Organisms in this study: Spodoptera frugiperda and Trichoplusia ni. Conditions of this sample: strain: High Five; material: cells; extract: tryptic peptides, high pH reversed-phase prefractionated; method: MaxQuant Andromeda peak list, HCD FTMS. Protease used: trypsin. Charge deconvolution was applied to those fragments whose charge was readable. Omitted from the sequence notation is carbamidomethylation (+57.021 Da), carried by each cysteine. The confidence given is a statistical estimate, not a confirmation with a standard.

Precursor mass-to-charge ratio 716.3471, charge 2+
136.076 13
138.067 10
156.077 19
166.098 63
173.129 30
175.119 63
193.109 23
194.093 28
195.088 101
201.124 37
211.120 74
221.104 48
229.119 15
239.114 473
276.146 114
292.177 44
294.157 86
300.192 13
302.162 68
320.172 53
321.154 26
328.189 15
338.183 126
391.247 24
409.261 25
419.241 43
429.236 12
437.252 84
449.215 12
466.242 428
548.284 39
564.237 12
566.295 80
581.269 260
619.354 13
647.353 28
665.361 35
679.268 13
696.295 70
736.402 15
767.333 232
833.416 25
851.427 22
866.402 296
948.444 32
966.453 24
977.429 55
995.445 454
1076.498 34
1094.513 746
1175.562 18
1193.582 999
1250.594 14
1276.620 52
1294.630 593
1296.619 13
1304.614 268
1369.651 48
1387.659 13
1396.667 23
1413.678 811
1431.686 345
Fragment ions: 175.119 -> y1+ | 466.242 -> y4+ | 581.269 -> y5+ | 696.295 -> y6+ | 767.333 -> y7+ | 866.402 -> y8+ | 995.445 -> y9+ | 1193.582 -> y11+ | 1294.630 -> y12+ | 239.114 -> b2+ | 338.183 -> b3+ | 437.252 -> b4+ | 566.295 -> b5+ | 665.361 -> b6+ | 736.402 -> b7+ | 851.427 -> b8+ | 966.453 -> b9+ | 1094.513 -> b11+ | 321.154 -> y2-NH3+ | 449.215 -> y4-NH3+ | 564.237 -> y5-NH3+ | 679.268 -> y6-NH3+ | 977.429 -> y9-H2O+ | 1175.562 -> y11-H2O+ | 1276.620 -> y12-H2O+ | 221.104 -> b2-H2O+ | 320.172 -> b3-H2O+ | 419.241 -> b4-H2O+ | 548.284 -> b5-H2O+ | 647.353 -> b6-H2O+ | 833.416 -> b8-H2O+ | 948.444 -> b9-H2O+ | 1076.498 -> b11-H2O+ | 211.120 -> a2+ | 1431.686 -> precursor+ | 173.129 -> TV-CO internal | 201.124 -> TV internal | 229.119 -> VE internal | 300.192 -> TVV internal | 328.189 -> VVE internal | 429.236 -> TVVE internal | 136.076 -> immonium Y
Peptide call: HTVVEVADDGAYR (confidence 99%)
Backbone bonds with an ion: 11 of 12
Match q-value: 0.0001
Protein's organism: Trichoplusia ni
Observed mass: 1430.680 Da